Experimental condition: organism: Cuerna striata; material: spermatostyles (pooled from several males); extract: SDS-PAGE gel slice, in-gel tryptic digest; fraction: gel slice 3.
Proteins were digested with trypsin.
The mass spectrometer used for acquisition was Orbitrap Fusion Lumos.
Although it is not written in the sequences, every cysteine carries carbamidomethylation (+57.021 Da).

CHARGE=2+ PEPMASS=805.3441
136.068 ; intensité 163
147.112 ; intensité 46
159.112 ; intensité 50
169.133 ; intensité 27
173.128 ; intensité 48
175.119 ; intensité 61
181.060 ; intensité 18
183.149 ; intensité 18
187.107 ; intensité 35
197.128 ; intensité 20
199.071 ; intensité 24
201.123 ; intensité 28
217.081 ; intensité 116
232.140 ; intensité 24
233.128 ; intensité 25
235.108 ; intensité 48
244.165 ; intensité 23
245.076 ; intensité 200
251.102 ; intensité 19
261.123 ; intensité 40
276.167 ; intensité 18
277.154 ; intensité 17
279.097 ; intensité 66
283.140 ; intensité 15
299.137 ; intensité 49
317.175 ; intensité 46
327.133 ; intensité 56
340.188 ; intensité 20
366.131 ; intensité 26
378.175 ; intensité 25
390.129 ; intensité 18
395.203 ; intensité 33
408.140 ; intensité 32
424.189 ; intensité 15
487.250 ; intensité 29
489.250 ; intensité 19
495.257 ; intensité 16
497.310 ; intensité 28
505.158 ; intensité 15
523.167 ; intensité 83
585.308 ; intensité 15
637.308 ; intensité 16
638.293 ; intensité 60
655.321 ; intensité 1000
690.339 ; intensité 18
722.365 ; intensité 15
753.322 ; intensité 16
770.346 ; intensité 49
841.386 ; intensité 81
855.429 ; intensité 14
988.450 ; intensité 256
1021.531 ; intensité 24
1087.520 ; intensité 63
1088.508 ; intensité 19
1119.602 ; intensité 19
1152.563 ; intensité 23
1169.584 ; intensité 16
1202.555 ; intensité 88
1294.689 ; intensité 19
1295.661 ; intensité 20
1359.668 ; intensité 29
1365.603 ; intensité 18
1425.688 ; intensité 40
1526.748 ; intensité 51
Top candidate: N[Deamidated]EYDVFADPYYGR - 0.98
PTMs: deamidation on N1; Theoretical neutral mass: 1608.6733 Da; Precursor mass error: +0.2 ppm; Protein match: Peptidase S1 domain-containing protein (g.43914, A0A1B6FCY5); Protein positions: 228-240; Neutral mass: 1608.674 Da
Peaks accounted for:
136.068 ; intensité 163 = ?
147.112 ; intensité 46 = ?
159.112 ; intensité 50 = ?
169.133 ; intensité 27 = ?
173.128 ; intensité 48 = ?
175.119 ; intensité 61 = y1
181.060 ; intensité 18 = ?
183.149 ; intensité 18 = ?
187.107 ; intensité 35 = ?
197.128 ; intensité 20 = ?
199.071 ; intensité 24 = ?
201.123 ; intensité 28 = ?
217.081 ; intensité 116 = a2
232.140 ; intensité 24 = y2
233.128 ; intensité 25 = int. PY-CO
235.108 ; intensité 48 = ?
244.165 ; intensité 23 = ?
245.076 ; intensité 200 = b2
251.102 ; intensité 19 = int. YD-CO
261.123 ; intensité 40 = int. PY
276.167 ; intensité 18 = ?
277.154 ; intensité 17 = ?
279.097 ; intensité 66 = int. YD
283.140 ; intensité 15 = ?
299.137 ; intensité 49 = int. YY-CO
317.175 ; intensité 46 = ?
327.133 ; intensité 56 = int. YY
340.188 ; intensité 20 = ?
366.131 ; intensité 26 = ?
378.175 ; intensité 25 = y3-NH3
390.129 ; intensité 18 = b3-H2O
395.203 ; intensité 33 = y3
408.140 ; intensité 32 = b3
424.189 ; intensité 15 = int. PYY
487.250 ; intensité 29 = ?
489.250 ; intensité 19 = ?
495.257 ; intensité 16 = ?
497.310 ; intensité 28 = ?
505.158 ; intensité 15 = b4-H2O
523.167 ; intensité 83 = b4
585.308 ; intensité 15 = ?
637.308 ; intensité 16 = ?
638.293 ; intensité 60 = y5-NH3
655.321 ; intensité 1000 = y5
690.339 ; intensité 18 = ?
722.365 ; intensité 15 = ?
753.322 ; intensité 16 = y6-NH3
770.346 ; intensité 49 = y6
841.386 ; intensité 81 = y7
855.429 ; intensité 14 = ?
988.450 ; intensité 256 = y8
1021.531 ; intensité 24 = ?
1087.520 ; intensité 63 = y9
1088.508 ; intensité 19 = ?
1119.602 ; intensité 19 = ?
1152.563 ; intensité 23 = ?
1169.584 ; intensité 16 = ?
1202.555 ; intensité 88 = y10
1294.689 ; intensité 19 = ?
1295.661 ; intensité 20 = ?
1359.668 ; intensité 29 = ?
1365.603 ; intensité 18 = y11
1425.688 ; intensité 40 = ?
1526.748 ; intensité 51 = ?